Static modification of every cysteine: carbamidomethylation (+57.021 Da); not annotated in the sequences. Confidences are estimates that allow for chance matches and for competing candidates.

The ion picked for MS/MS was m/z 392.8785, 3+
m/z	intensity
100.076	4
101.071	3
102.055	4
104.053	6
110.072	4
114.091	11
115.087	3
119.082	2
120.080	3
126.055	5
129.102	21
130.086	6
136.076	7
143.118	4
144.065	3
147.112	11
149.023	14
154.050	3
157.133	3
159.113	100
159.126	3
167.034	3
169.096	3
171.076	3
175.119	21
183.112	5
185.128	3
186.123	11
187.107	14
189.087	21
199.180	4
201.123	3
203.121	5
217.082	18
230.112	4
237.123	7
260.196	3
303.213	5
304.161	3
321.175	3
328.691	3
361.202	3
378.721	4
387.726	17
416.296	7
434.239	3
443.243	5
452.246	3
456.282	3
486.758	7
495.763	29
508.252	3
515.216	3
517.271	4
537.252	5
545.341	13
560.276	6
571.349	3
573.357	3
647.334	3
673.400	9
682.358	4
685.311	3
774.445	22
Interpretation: SVSETQELKR (0.99)
Modifications: none
Theoretical neutral mass: 1175.6146 Da
Cleavages seen: 8 of 9
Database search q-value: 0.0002
Neutral mass: 1175.614 Da
Interpreted peaks: [(101.071, "imm(Q)"), (102.055, "imm(E)"), (159.113, "a2"), (169.096, "b2-H2O"), (175.119, "y1"), (187.107, "b2"), (189.087, "SE-CO internal"), (217.082, "SE internal"), (230.112, "TQ internal"), (303.213, "y2"), (328.691, "y5-NH3(2+)"), (378.721, "y6-H2O(2+)"), (387.726, "y6(2+)"), (416.296, "y3"), (443.243, "y7-H2O(2+)"), (452.246, "y7(2+)"), (486.758, "y8-H2O(2+)"), (495.763, "y8(2+)"), (545.341, "y4"), (673.400, "y5"), (774.445, "y6")]

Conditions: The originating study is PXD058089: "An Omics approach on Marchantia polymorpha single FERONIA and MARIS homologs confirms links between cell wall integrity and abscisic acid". This sample is of Marchantia polymorpha origin. Recorded for this sample: run type: fraction series; material: thallus with rhizoids; pooled conditions: Tak-1, Tak-2, Mpfer-1, Mpmri-1; extract: strong cation exchange fractionation; fraction: SCX fraction 7. Proteins were proteolysed with trypsin. Peptides were fragmented with HCD and the spectra were recorded on Q Exactive Plus.